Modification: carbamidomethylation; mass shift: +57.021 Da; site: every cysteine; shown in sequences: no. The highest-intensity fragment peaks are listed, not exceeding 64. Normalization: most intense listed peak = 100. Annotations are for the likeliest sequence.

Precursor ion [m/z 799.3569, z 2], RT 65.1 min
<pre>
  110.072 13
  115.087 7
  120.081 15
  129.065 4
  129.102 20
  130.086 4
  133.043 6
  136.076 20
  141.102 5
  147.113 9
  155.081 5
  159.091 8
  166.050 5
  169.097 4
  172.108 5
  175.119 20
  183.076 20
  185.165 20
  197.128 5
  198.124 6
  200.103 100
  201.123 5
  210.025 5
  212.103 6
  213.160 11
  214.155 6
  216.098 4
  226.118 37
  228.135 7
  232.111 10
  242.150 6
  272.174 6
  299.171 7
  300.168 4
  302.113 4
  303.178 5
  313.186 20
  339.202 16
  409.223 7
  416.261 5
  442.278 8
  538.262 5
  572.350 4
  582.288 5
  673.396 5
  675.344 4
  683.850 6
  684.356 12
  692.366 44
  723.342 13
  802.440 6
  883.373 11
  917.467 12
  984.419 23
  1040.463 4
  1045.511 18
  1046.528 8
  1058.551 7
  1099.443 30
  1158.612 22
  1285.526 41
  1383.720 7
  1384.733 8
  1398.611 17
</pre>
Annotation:
imm. F	120.081
imm. C(cam)	133.043
imm. W	159.091
a2+	172.108
y1+	175.119
b2-NH3+	183.076
b2+	200.103
int(QI-CO)	214.155
int(QI)	242.150
int(IW-CO)	272.174
int(IW)	300.168
int(WD)	302.113
b3+	313.186
y3+	409.223
y4+	538.262
y6+	723.342
y7+	883.373
y8+	984.419
y9+	1099.443
y10+	1285.526
y11+	1398.611
Call: AQIWDTCGQESFR
Est. probability: 0.99
Mods: only the fixed ones; Calculated mass: 1596.6991 Da; Mass error: +0.1 ppm; Matched intensity: 46%; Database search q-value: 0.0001; Measured neutral mass: 1596.699 Da; Order taken from the database: A1-Q2, G8-Q9, S11-F12

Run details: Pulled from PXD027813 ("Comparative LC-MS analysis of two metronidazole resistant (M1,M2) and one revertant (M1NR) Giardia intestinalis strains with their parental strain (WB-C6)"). Sampled organism(s): Giardia lamblia ATCC 50803. Experimental condition: material: trophozoite cells; medium: TYI-S-33; strain: WB-C6; genotype: parental, metronidazole sensitive. For digestion, trypsin was used. For these measurements the instrument was Q Exactive Plus and fragmentation was done by HCD.